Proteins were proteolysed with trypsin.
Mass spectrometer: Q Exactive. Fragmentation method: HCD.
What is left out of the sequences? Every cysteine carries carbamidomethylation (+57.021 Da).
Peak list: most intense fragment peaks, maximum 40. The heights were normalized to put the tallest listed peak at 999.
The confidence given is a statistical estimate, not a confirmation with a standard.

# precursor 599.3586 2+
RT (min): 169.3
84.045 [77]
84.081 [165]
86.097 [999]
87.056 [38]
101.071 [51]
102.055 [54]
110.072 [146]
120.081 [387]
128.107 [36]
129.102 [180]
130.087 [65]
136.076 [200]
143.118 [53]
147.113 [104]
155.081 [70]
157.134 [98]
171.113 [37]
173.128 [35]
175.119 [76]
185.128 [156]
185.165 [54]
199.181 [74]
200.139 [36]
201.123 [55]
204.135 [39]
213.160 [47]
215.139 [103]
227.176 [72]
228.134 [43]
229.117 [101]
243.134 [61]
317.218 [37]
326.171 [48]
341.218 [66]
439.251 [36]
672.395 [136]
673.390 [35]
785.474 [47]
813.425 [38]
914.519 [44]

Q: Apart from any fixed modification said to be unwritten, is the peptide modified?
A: No.

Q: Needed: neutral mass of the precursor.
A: The m/z less the proton mass (1.00728), all multiplied by 2, is 1196.703 Da.

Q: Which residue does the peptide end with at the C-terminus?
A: K, that is, lysine.

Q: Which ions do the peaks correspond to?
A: imm(E-H2O) = 84.045, imm(K-NH3) = 84.081, imm(L/I) = 86.097, imm(E) = 102.055, y1-H2O = 129.102, y1-NH3 = 130.087, y1 = 147.113, a2 = 157.134, b2 = 185.128, int IPD = 326.171, y6 = 672.395, y7 = 785.474, y8 = 914.519

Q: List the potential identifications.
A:
1. LAVEIPDLISK (0.99)

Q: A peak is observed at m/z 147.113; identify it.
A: The peak at m/z 147.113 belongs to y1, i.e. the last residue (K), charge 1+.

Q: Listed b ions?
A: b2.